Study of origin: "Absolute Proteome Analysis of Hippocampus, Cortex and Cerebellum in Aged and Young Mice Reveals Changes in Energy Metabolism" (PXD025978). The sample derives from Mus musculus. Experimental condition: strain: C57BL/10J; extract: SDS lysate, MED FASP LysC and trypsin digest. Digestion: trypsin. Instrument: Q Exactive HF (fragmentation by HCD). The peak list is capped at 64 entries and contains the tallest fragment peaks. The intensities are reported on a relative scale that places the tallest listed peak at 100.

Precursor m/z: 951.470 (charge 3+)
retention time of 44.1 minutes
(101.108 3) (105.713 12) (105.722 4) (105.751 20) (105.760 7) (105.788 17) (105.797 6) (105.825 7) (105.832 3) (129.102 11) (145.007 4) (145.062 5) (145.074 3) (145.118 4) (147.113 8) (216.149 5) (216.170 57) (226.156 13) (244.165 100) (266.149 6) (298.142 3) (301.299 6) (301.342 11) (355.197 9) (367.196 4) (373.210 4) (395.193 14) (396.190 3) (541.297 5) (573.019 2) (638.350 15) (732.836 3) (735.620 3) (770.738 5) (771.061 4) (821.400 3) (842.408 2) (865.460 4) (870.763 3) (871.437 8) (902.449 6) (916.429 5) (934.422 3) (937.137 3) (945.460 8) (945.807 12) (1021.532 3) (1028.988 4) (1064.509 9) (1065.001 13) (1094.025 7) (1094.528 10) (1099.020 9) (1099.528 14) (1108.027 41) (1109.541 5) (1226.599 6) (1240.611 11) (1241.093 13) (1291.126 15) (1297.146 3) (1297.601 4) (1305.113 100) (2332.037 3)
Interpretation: [Acetyl]-AENGESSGPPRPSRGPAAAPGAASPPAEPK (fairly confident)
Elemental formula: C120H190N38O43
Theoretical neutral mass: 2851.3849 Da
Matched intensity: 57%
Protein's organism: Mus musculus
Neutral mass: 2851.388 Da
Residues whose order the peaks leave open: A1-R14, G15-A19, P20-A22, P26-A27
Annotation:
(101.108 3)(imm(K)) (105.713 12)(?) (105.722 4)(?) (105.751 20)(?) (105.760 7)(?) (105.788 17)(?) (105.797 6)(?) (105.825 7)(?) (105.832 3)(?) (129.102 11)(y1-H2O) (145.007 4)(?) (145.062 5)(internal-SG) (145.074 3)(?) (145.118 4)(?) (147.113 8)(y1) (216.149 5)(?) (216.170 57)(?) (226.156 13)(y2-H2O) (244.165 100)(y2) (266.149 6)(internal-PPA) (298.142 3)(internal-PAE) (301.299 6)(?) (301.342 11)(?) (355.197 9)(y3-H2O) (367.196 4)(?) (373.210 4)(y3) (395.193 14)(internal-PPAE) (396.190 3)(?) (541.297 5)(y5) (573.019 2)(?) (638.350 15)(y6) (732.836 3)(b14 2+) (735.620 3)(?) (770.738 5)(?) (771.061 4)(?) (821.400 3)(?) (842.408 2)(?) (865.460 4)(?) (870.763 3)(?) (871.437 8)(?) (902.449 6)(?) (916.429 5)(b19 2+) (934.422 3)(?) (937.137 3)(?) (945.460 8)(p-H2O 3+) (945.807 12)(?) (1021.532 3)(y11) (1028.988 4)(b22 2+) (1064.509 9)(b23 2+) (1065.001 13)(?) (1094.025 7)(?) (1094.528 10)(?) (1099.020 9)(b24-H2O 2+) (1099.528 14)(b24-NH3 2+) (1108.027 41)(b24 2+) (1109.541 5)(?) (1226.599 6)(?) (1240.611 11)(b27 2+) (1241.093 13)(?) (1291.126 15)(?) (1297.146 3)(y28-NH3 2+) (1297.601 4)(?) (1305.113 100)(b28 2+) (2332.037 3)(?)